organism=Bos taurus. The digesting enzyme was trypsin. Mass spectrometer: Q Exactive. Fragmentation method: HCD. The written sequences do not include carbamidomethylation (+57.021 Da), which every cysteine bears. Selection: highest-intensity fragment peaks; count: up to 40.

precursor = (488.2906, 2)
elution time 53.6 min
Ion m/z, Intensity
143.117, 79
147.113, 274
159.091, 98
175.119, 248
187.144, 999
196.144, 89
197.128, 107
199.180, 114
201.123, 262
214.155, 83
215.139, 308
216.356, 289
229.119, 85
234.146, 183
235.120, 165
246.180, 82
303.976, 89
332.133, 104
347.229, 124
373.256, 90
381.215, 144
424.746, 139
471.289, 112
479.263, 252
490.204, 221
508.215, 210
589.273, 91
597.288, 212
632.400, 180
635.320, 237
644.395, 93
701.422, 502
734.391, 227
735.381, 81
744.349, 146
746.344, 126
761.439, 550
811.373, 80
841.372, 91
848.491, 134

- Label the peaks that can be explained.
  y1 +K 147.113
y2 +S 234.146
y3 +L 347.229
y6 +SVV 632.400
y7 +E 761.439
b2 +TL 215.139
b2-H2O 197.128
a2 187.144

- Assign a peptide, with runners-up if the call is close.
    TLESVVLSK (confident)